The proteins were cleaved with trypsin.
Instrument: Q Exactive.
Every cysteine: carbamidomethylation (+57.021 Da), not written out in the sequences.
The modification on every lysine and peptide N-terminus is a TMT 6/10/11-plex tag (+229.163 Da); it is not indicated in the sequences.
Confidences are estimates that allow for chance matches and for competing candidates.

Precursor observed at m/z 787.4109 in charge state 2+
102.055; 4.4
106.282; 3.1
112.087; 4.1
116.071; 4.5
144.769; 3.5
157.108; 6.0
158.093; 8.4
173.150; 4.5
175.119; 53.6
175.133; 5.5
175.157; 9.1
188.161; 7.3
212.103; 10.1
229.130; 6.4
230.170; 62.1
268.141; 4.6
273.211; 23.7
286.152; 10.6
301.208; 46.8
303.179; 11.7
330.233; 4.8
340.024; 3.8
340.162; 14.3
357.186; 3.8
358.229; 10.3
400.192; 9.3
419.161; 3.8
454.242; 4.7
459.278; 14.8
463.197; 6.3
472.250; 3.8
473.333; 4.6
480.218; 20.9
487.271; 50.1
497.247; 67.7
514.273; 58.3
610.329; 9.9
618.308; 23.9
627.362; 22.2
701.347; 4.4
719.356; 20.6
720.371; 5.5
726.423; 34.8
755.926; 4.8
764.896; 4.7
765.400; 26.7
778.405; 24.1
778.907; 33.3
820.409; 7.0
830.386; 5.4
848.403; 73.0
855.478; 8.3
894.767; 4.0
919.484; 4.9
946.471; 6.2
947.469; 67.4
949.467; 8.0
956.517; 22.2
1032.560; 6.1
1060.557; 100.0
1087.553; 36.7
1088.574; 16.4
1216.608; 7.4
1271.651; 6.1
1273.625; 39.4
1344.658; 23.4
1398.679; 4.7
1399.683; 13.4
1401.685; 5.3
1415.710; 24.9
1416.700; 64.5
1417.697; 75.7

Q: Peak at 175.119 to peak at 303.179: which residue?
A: Spacing 128.060 -> glutamine (Q), residue mass 128.059.

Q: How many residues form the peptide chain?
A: Length: 12 residues.

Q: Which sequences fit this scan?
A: AGEMTEVLPNQR [confident]

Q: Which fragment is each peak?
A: {"y1": 175.119, "y2": 303.179, "y4": 514.273, "y5": 627.362, "y6": 726.423, "y7": 855.478, "y8": 956.517, "y9": 1087.553, "y10": 1216.608, "y11": 1273.625, "b1": 301.208, "b2": 358.229, "b3": 487.271, "b4": 618.308, "b5": 719.356, "b6": 848.403, "b7": 947.469, "b8": 1060.557, "b10": 1271.651, "y1-H2O": 157.108, "y1-NH3": 158.093, "y2-NH3": 286.152, "y3-NH3": 400.192, "y4-NH3": 497.247, "y5-NH3": 610.329, "b5-H2O": 701.347, "b6-H2O": 830.386, "a1": 273.211, "a2": 330.233, "a3": 459.278, "a6": 820.409, "a8": 1032.560, "prec-H2O^2": 778.405, "prec-NH3^2": 778.907, "internal PN": 212.103, "internal PNQ": 340.162, "internal GEMT": 419.161, "imm(E)": 102.055, "imm(R-NH3)": 112.087, "tag ion": 230.170}

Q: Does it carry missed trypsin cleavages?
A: None were missed.

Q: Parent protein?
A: SEC14-like protein 2 (Sec14l2, Q99J08), residues 330 to 341.

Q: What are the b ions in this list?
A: b1, b2, b3, b4, b5, b6, b7, b8 and b10.

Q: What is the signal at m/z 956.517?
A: At m/z 956.517 the ion is y8, which denotes the last 8 residues (TEVLPNQR), charge 1+.